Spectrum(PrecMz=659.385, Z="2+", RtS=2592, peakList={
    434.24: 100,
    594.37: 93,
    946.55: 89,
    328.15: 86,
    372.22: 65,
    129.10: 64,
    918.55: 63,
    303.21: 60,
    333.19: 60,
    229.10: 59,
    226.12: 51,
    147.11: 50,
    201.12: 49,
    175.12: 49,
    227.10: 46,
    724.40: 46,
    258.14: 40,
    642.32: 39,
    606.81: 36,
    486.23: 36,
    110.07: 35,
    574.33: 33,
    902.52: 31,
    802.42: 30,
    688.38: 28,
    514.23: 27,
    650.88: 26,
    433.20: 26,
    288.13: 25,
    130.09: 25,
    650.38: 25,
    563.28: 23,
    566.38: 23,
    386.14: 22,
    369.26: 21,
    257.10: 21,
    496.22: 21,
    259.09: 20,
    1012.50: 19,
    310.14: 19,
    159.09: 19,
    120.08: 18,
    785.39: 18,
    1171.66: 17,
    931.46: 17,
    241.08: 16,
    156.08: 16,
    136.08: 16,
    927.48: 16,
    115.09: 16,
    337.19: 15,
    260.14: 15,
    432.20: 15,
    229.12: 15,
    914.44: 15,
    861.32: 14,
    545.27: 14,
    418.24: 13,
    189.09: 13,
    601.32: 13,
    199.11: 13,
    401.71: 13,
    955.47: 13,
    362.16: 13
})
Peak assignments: 147.11 is y1 +K, 372.22 is y3 +PQ, 724.40 is y7, 369.26 is b3 +RVL, 594.37 is b5 +PQ, 946.55 is b9, 1171.66 is b11 +PQ, 129.10 is y1-18, 130.09 is y1-17, 258.14 is y2-17, 566.38 is a5, 918.55 is a9, 650.38 is p-18^2, 650.88 is p-17^2
Call: RVLPQPPGTPQK
Confidence in the match: 0.60
Other contenders: none of these (confidence 0.40)

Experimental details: Sample species: Bos taurus. Sample details: material: rod outer segment membranes. The protein sample was treated with trypsin for digestion. Instrument = Orbitrap Exploris 480; fragmentation = HCD.